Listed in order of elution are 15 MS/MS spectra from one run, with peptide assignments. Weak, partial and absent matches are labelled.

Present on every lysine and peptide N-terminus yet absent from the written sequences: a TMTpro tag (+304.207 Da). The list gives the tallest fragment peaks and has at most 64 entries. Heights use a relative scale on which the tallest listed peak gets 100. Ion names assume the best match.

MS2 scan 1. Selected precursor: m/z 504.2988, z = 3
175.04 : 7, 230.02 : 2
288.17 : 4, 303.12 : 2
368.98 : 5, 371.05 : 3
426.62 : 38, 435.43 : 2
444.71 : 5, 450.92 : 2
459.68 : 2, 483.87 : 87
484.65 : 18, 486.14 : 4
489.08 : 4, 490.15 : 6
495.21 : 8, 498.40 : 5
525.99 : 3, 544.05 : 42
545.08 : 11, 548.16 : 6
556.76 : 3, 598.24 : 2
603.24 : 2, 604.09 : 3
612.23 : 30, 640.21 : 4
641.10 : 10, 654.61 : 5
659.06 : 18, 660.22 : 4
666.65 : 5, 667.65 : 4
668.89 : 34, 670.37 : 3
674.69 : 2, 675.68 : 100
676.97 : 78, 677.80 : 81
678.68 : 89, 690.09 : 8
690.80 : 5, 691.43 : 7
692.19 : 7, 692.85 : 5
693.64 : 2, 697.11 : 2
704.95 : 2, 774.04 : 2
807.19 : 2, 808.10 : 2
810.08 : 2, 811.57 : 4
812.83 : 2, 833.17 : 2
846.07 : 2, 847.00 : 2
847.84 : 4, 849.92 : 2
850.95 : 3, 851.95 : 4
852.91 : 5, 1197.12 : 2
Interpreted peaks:
  175.04 y1+
  288.17 y2+
  544.05 y4+
  659.06 y5+
  426.62 b2++
  548.16 b4++
  612.23 b5++
  668.89 b6++
  641.10 y5-H2O+
  498.40 parent-H2O+++
  545.08 y4+ M+1
  660.22 y5+ M+1
Call: KN[Deamidated]DQQIR [95%]
Observed mass: 1509.875 Da

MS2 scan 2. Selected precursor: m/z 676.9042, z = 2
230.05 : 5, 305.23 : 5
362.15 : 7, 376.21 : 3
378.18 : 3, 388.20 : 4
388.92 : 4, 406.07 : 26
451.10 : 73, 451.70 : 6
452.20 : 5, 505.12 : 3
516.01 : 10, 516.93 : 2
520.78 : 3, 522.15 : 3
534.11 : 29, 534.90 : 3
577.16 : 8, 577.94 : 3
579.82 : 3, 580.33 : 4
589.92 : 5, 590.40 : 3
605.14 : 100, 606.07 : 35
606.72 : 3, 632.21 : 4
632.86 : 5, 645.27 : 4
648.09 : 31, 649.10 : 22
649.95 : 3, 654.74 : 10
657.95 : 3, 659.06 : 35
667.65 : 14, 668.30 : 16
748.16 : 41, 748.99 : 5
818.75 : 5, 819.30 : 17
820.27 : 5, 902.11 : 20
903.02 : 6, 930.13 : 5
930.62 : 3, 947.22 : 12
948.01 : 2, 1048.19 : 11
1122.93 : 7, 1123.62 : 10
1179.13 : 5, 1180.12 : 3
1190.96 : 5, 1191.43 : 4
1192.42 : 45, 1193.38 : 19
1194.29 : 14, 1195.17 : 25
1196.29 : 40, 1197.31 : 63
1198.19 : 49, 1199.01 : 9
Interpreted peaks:
  451.10 y1+
  748.16 y4+
  819.30 y5+
  947.22 y6+
  406.07 b1+
  534.11 b2+
  605.14 b3+
  516.01 b2-H2O+
  378.18 a1+
  577.16 a3+
  667.65 parent-H2O++
  516.93 b2-H2O+ M+1
  606.07 b3+ M+1
  748.99 y4+ M+1
  820.27 y5+ M+1
Call: TQAAPEK [90%]
Observed mass: 1351.794 Da
Specificity: one end was not made by the enzyme

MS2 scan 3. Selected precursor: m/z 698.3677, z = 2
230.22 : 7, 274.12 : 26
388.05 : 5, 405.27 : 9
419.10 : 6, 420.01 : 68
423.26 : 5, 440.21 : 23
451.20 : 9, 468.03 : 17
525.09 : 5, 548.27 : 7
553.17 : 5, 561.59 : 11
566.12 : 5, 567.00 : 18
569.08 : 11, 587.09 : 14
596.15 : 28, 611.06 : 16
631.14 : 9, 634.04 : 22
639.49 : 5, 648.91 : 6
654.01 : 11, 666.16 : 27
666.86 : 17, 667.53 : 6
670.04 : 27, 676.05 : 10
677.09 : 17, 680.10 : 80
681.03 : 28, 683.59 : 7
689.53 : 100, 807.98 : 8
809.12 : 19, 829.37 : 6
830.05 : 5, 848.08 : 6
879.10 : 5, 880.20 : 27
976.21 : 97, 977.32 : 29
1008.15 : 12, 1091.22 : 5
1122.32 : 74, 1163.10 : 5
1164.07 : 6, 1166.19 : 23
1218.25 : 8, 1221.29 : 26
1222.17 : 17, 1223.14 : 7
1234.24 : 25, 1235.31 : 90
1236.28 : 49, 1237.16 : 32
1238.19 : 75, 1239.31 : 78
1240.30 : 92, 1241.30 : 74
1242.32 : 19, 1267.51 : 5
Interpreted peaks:
  274.12 y2+
  388.05 y3+
  587.09 y5+
  976.21 y8+
  420.01 b1+
  567.00 b2+
  809.12 b4+
  880.20 b5+
  1008.15 b6+
  1122.32 b7+
  1221.29 b8+
  569.08 y5-H2O+
  689.53 parent-H2O++
  977.32 y8+ M+1
  1222.17 b8+ M+1
Call: N[Deamidated]FNQAQNVR [75%]; else NFNQ[Deamidated]AQNVR [15%]
The fragments leave the site open.
Observed mass: 1394.721 Da

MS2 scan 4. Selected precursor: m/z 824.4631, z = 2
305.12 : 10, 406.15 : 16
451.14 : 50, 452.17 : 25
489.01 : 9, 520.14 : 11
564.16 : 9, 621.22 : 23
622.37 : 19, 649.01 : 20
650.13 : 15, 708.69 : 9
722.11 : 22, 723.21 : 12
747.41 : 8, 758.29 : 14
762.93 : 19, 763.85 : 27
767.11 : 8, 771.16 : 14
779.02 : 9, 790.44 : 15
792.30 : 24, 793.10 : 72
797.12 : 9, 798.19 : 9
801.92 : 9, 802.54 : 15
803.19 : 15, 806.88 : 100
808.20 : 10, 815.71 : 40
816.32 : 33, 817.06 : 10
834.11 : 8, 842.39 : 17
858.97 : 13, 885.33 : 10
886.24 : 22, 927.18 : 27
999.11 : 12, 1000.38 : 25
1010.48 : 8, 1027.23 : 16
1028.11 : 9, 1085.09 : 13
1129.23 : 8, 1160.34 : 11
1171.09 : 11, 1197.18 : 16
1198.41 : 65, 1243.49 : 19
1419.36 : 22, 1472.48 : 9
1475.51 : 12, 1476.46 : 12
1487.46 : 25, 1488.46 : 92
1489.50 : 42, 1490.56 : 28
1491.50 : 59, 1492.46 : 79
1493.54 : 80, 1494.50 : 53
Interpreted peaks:
  451.14 y1+
  564.16 y2+
  722.11 y4+
  885.33 y5+
  406.15 b1+
  520.14 b2+
  649.01 b3+
  1027.23 b6+
  621.22 y3+ or a3+
  815.71 parent-H2O++
  816.32 parent-NH3++
  723.21 y4+ M+1
  1028.11 b6+ M+1
Call: TNENYTGLK [90%]
Observed mass: 1646.912 Da
Specificity: one end was not made by the enzyme

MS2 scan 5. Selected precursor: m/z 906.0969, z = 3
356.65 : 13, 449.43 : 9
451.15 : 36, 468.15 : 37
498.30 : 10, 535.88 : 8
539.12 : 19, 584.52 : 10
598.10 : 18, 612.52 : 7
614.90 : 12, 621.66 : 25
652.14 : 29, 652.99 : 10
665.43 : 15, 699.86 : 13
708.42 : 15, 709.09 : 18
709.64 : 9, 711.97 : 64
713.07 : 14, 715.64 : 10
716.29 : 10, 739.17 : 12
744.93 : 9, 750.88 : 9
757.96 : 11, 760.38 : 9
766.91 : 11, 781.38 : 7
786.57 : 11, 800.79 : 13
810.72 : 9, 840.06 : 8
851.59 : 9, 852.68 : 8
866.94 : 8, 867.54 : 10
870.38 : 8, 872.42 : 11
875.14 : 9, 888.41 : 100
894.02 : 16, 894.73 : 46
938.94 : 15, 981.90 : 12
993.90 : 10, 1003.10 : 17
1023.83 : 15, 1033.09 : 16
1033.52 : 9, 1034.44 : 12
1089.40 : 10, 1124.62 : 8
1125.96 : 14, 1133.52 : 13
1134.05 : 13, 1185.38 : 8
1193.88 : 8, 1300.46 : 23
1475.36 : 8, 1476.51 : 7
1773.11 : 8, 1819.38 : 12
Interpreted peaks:
  451.15 y1+
  598.10 y2+
  356.65 y3++
  535.88 y7++
  621.66 y9++
  665.43 y10++
  709.09 y11++
  866.94 y14++
  938.94 y16++
  1033.09 y18++
  1089.40 y19++
  468.15 b1+
  539.12 b2+
  652.14 b3+
  739.17 b4+
  1185.38 b9+
  1300.46 b10+
  1003.10 b18++
  1133.52 b20++
  699.86 y11-H2O++
  800.79 y13-H2O++
  1023.83 y18-H2O++
  993.90 b18-H2O++
  652.99 b3+ M+1
Call: YAISTSGNSDSSN[Deamidated]GGDSVNM[Oxidation]K [85%]
Observed mass: 2715.269 Da

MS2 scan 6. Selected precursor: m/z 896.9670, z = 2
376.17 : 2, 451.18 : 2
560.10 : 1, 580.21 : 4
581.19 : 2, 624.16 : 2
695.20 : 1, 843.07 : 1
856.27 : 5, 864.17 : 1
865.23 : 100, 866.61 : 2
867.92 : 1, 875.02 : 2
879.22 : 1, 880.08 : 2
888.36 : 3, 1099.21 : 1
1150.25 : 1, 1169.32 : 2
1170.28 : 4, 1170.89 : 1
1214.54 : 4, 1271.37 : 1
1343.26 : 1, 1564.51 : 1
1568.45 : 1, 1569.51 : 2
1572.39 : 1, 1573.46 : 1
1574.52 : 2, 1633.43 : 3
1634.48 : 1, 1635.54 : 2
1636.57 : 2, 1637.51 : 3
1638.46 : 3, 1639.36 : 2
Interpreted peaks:
  451.18 y1+
  580.21 y2+
  376.17 b1+
  581.19 y2+ M+1
Call: AM[Oxidation]TPFTEDEK [60%]
Observed mass: 1791.919 Da

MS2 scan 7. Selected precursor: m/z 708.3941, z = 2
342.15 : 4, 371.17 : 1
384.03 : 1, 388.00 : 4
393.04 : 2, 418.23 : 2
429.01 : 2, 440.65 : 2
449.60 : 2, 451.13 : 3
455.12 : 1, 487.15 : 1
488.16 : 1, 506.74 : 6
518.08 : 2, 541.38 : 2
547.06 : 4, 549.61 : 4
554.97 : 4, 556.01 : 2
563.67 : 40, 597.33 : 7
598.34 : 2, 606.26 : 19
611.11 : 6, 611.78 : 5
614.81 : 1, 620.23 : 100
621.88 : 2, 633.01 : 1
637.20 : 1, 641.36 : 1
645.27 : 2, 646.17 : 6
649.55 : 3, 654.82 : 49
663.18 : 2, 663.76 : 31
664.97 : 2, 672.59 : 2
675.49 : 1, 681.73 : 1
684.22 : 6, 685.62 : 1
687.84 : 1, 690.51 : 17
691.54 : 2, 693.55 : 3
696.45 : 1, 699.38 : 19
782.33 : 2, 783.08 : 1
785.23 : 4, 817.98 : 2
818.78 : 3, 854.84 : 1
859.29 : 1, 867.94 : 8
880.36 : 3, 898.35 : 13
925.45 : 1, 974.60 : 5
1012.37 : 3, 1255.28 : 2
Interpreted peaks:
  518.08 y5+
  418.23 b1+
  547.06 b2+
  684.22 b3+
  785.23 b4+
  898.35 b5+
  1012.37 b6+
  563.67 b7++
  620.23 b8++
  663.76 b9++
  880.36 b5-H2O+
  654.82 b9-H2O++
  699.38 parent-H2O++
Call: LEHTINNLSA [99%]
Observed mass: 1414.774 Da
Specificity: one end was not made by the enzyme

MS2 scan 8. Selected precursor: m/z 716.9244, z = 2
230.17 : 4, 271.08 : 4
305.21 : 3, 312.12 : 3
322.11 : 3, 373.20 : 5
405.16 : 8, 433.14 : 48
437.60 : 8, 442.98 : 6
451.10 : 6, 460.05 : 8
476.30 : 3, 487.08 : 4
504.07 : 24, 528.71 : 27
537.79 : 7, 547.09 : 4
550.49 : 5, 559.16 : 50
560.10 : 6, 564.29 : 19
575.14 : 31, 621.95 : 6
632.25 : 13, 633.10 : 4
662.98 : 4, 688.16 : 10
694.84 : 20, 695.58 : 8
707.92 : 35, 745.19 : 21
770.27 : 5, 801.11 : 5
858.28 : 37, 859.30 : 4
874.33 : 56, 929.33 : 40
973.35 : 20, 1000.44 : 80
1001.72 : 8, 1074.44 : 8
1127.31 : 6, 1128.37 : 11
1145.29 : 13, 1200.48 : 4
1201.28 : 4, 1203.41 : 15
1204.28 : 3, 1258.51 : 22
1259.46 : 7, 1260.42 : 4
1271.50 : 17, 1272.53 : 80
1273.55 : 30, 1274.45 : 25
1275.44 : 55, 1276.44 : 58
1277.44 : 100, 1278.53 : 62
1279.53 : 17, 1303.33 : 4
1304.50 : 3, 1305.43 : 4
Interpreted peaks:
  460.05 y4+
  559.16 y5+
  688.16 y6+
  858.28 y8+
  929.33 y9+
  1000.44 y10+
  433.14 b1+
  504.07 b2+
  575.14 b3+
  632.25 b4+
  745.19 b5+
  874.33 b6+
  973.35 b7+
  1074.44 b8+
  1258.51 b10+
  442.98 y4-NH3+
  487.08 b2-NH3+
  1128.37 b9-NH3+
  405.16 a1+
  547.09 a3+
  707.92 parent-H2O++
  560.10 y5+ M+1
  633.10 b4+ M+1
  859.30 y8+ M+1
  1259.46 b10+ M+1
Call: QAAGLEVTAIR [99%]
Observed mass: 1431.834 Da
Specificity: one end was not made by the enzyme

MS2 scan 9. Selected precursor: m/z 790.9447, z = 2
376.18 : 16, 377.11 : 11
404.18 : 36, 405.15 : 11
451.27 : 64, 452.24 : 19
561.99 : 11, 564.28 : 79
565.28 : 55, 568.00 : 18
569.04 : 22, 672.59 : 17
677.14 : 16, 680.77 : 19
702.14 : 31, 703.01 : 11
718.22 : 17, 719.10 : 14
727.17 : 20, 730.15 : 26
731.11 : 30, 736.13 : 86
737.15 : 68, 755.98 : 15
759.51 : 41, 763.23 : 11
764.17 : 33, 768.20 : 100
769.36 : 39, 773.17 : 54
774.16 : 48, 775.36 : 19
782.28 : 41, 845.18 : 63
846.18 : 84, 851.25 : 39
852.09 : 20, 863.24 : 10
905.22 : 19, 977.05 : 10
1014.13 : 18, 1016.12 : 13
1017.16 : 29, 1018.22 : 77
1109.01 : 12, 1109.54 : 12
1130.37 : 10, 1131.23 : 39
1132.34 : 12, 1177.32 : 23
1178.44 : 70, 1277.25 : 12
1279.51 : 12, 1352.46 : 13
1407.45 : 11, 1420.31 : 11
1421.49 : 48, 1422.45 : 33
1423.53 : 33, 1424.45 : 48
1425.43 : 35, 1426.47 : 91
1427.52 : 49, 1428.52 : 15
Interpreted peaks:
  451.27 y1+
  564.28 y2+
  736.13 y4+
  851.25 y5+
  1177.32 y7+
  404.18 b1+
  730.15 b3+
  845.18 b4+
  1017.16 b6+
  1130.37 b7+
  718.22 y4-H2O+
  376.18 a1+
  702.14 a3+
  405.15 b1+ M+1
  452.24 y1+ M+1
  852.09 y5+ M+1
Call: VYYN[Deamidated]GDIK [98%]
Observed mass: 1579.875 Da

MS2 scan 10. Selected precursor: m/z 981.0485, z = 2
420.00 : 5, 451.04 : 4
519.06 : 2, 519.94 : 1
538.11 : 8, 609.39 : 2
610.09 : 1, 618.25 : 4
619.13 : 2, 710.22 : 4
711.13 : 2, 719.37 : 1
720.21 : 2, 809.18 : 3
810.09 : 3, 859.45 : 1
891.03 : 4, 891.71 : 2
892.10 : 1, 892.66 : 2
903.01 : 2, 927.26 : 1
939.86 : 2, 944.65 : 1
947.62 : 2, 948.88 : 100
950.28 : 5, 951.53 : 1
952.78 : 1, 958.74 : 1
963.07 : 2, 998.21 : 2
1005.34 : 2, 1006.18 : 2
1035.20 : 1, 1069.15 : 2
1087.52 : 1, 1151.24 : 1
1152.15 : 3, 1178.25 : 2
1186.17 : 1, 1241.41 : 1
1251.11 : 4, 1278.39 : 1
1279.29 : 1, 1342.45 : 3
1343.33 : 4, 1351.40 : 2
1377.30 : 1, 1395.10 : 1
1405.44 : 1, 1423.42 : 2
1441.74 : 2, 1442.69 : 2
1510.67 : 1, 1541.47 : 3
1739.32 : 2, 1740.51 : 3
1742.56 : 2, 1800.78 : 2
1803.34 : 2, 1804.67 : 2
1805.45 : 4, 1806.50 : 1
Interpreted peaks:
  451.04 y1+
  538.11 y2+
  609.39 y3+
  710.22 y4+
  809.18 y5+
  1342.45 y10+
  420.00 b1+
  519.06 b2+
  618.25 b3+
  891.03 b6+
  711.13 y4+ M+1
Call: DVVTGDM[Oxidation]IVTASK at M+1 [99%]
Observed mass: 1960.082 Da (M+1 peak)

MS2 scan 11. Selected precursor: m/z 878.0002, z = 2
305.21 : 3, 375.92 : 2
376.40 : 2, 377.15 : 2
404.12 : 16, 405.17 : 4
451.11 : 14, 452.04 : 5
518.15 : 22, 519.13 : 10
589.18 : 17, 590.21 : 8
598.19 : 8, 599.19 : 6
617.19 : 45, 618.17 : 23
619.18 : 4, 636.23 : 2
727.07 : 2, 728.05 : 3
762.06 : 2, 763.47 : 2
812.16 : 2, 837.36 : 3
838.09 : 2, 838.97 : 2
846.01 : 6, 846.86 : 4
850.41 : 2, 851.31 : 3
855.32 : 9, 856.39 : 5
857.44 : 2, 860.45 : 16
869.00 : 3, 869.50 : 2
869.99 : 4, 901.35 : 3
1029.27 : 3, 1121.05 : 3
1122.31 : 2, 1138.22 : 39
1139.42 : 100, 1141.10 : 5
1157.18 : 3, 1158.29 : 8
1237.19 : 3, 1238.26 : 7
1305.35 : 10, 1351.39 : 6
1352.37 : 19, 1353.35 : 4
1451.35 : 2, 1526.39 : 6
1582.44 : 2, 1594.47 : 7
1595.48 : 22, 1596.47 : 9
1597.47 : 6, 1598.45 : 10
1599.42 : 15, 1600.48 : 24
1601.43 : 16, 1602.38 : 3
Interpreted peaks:
  451.11 y1+
  598.19 y2+
  855.32 y4+
  1138.22 y7+
  404.12 b1+
  518.15 b2+
  617.19 b3+
  837.36 y4-H2O+
  1139.42 b8-H2O+
  589.18 a3+
  869.00 parent-H2O++
  405.17 b1+ M+1
  452.04 y1+ M+1
  519.13 b2+ M+1
  618.17 b3+ M+1
  856.39 y4+ M+1
Call: VNVPGEQEFK [99%]
Observed mass: 1753.986 Da
Specificity: one end was not made by the enzyme

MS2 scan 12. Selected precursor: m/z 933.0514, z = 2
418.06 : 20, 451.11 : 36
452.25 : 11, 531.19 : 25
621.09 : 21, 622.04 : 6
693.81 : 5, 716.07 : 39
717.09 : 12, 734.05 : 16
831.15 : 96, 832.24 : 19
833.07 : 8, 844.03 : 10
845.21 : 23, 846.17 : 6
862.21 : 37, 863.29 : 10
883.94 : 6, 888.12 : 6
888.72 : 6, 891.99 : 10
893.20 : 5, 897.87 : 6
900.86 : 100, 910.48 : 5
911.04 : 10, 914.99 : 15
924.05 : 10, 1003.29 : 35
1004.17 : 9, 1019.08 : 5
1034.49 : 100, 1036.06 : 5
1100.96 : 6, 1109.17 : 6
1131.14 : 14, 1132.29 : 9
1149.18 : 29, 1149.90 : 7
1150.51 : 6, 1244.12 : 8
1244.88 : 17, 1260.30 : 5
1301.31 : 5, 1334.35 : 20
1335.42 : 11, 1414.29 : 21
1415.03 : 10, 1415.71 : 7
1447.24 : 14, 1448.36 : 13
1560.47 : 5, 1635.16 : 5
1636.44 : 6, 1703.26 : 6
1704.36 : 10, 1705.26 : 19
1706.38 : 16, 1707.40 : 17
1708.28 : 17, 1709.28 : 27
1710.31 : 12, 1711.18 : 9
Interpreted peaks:
  451.11 y1+
  621.09 y3+
  734.05 y4+
  862.21 y5+
  1034.49 y7+
  1149.18 y8+
  1334.35 y10+
  418.06 b1+
  531.19 b2+
  716.07 b4+
  831.15 b5+
  888.12 b6+
  1003.29 b7+
  1131.14 b8+
  1301.31 b10+
  1414.29 b11+
  845.21 y5-NH3+
  1260.30 y9-NH3+
  924.05 parent-H2O++
  452.25 y1+ M+1
  622.04 y3+ M+1
  717.09 b4+ M+1
  832.24 b5+ M+1
  846.17 y5-NH3+ M+1
  863.29 y5+ M+1
  1004.17 b7+ M+1
  1132.29 b8+ M+1
  1335.42 y10+ M+1
Call: LIGQN[Deamidated]GDQLGIK [99%]
Observed mass: 1864.088 Da

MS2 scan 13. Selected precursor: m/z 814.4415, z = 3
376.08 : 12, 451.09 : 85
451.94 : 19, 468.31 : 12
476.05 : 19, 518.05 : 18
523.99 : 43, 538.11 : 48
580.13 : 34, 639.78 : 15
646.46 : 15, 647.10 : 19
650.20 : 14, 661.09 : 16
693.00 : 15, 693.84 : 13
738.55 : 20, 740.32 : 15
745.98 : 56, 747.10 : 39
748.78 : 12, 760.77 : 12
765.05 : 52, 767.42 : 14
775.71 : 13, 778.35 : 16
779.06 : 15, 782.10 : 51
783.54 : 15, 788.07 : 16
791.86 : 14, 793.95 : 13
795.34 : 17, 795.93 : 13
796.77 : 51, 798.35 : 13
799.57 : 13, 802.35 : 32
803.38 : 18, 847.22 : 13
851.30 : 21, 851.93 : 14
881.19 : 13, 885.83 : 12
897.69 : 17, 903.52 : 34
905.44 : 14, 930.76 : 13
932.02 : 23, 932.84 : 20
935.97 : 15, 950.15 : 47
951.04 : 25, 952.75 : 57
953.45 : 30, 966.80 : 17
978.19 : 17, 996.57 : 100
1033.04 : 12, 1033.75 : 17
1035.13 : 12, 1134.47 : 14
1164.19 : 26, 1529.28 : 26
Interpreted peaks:
  451.09 y1+
  468.31 y5++
  639.78 y8++
  745.98 y10++
  795.34 y11++
  881.19 y13++
  851.30 b5+
  950.15 b6+
  646.46 b9++
  451.94 y1+ M+1
  951.04 b6+ M+1
Call: NIM[Oxidation]DGVPDEDVRSIQK at M+1 [70%]
Observed mass: 2440.303 Da (M+1 peak)

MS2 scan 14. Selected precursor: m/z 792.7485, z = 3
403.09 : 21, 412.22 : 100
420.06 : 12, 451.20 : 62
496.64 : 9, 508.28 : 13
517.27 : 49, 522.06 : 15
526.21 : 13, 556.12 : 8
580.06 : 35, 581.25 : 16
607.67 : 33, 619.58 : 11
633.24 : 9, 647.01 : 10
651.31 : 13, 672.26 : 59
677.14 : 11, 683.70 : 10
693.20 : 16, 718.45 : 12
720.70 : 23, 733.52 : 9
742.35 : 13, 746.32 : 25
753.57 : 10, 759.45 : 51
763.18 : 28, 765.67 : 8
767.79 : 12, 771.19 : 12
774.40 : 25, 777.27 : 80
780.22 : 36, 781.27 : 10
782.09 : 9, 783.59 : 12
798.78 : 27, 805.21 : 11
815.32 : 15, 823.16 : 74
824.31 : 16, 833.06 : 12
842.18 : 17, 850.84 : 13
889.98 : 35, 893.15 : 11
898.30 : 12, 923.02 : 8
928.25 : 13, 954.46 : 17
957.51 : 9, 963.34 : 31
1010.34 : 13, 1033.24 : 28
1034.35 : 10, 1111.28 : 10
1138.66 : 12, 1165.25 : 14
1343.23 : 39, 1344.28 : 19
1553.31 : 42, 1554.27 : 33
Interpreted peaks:
  451.20 y1+
  823.16 y4+
  412.22 y4++
  1033.24 y6+
  517.27 y6++
  420.06 b1+
  923.02 b5+
  607.67 b7++
  1343.23 b8+
  672.26 b8++
  720.70 b9++
  1553.31 b10+
  777.27 b10++
  963.34 b13++
  805.21 y4-H2O+
  954.46 b13-H2O++
  824.31 y4+ M+1
  1034.35 y6+ M+1
  1344.28 b8+ M+1
  1554.27 b10+ M+1
Call: DVEFQQYEPIPGW[Dioxidation]K [35%]
Observed mass: 2375.224 Da

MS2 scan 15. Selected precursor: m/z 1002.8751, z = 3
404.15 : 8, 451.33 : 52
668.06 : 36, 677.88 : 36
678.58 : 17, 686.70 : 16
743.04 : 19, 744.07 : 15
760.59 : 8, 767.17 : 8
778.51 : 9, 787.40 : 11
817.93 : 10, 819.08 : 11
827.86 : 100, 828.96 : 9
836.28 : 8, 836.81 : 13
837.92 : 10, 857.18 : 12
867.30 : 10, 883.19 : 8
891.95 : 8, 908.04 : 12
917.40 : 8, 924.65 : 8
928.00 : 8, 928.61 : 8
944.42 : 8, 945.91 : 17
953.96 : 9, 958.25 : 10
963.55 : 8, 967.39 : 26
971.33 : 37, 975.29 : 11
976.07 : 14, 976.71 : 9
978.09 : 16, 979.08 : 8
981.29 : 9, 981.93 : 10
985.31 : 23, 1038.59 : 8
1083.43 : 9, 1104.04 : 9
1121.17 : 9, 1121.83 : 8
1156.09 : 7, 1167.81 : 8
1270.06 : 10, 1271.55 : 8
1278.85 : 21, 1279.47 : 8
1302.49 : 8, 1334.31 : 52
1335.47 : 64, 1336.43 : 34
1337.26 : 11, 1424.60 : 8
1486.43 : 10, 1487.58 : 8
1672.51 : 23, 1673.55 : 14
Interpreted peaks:
  451.33 y1+
  1334.31 y9+
  668.06 y9++
  760.59 y11++
  867.30 y13++
  917.40 y14++
  945.91 y15++
  1302.49 y22++
  404.15 b1+
  857.18 b5+
  944.42 b6+
  1486.43 b12+
  787.40 b13++
  1672.51 b14+
  836.81 b14++
  1121.17 b19++
  1278.85 b22++
  975.29 y6-H2O+
  677.88 b11-H2O++
  827.86 b14-H2O++
  1487.58 b12+ M+1
  1673.55 b14+ M+1
Call: VPNELSN[Deamidated]GGTVISVPEDQVDSLK [85%]
Observed mass: 3005.603 Da

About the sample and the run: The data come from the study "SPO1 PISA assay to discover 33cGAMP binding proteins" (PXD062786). The sample originates from Bacillus phage SPO1. The peptides result from digestion with trypsin. Acquisition: CID on Orbitrap Eclipse. Low-resolution MS/MS; allow 0.5 m/z on fragment masses.